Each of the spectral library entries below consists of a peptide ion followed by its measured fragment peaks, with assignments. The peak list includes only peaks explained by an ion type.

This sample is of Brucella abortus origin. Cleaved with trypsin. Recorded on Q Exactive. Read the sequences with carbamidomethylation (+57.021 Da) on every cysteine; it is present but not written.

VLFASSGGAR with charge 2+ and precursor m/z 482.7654
120.0814	33	Imm-F
175.1194	13	y1
185.1653	51	a2
191.1183	8	FA-28 internal
219.1126	6	FA internal
360.1978	3	y4
447.2321	11	y5
517.2366	3	y6-17
534.2650	37	y6
588.2769	3	y7-17
605.3015	44	y7
752.3706	100	y8
865.4525	8	y9
Confidence: 0.99

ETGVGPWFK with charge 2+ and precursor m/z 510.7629
120.0813	3	Imm-F
127.0874	4	GP-28 internal
129.1026	55	y1-18
130.0869	9	y1-17
147.1132	13	y1
155.0818	12	GP internal
157.0979	5	GV internal
159.0915	16	Imm-W
203.1036	9	a2
213.0882	13	b2-18
231.0985	4	b2
256.1457	3	PW-28 internal
270.1092	4	b3-18
277.1554	3	y2-17
284.1396	11	PW internal
288.1197	3	b3
294.1813	33	y2
341.1627	24	GPW internal
369.1801	5	b4-18
426.1995	3	b5-18
480.2597	9	y3
488.2306	8	GPWF internal
577.3129	24	y4
634.3362	100	y5
733.4016	4	y6
790.4257	37	y7
Confidence: 0.99

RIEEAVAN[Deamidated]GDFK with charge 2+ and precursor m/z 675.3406
120.0813	20	Imm-F
129.1027	27	y1-18
130.0868	15	y1-17
147.1130	28	y1
173.0553	3	N[Deamidated]G internal
276.1702	10	y2-18
288.0820	10	N[Deamidated]GD internal
294.1804	74	y2
359.1200	4	AN[Deamidated]GD internal
399.2355	4	b3
466.2290	24	y4
528.2782	8	b4
581.2613	18	y5
599.3139	9	b5
652.2910	8	y6
666.3447	5	precursor-18^2+
666.8259	9	precursor-17^2+
670.3881	11	a6
698.3865	23	b6
741.4294	9	a7
769.4245	23	b7
867.4229	3	b8-17
884.4500	52	b8
941.4724	10	b9
1039.4663	9	b10-17
1056.4877	100	b10
1175.5785	6	y11-18
1203.5612	13	b11
Confidence: 0.99

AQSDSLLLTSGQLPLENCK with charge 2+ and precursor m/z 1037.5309
183.0768	7	b2-17
200.1037	17	b2
307.1443	6	y2
340.1903	4	PLE internal
402.1623	6	b4
421.1879	8	y3
550.2314	13	y4
602.2770	5	b6
715.3629	6	b7
743.3485	6	y6-17
760.3687	100	y6
873.4479	17	y7
1058.5280	21	y9
1145.5590	28	y10
1246.6134	38	y11
1359.7021	23	y12
1472.7810	17	y13
Confidence: 0.99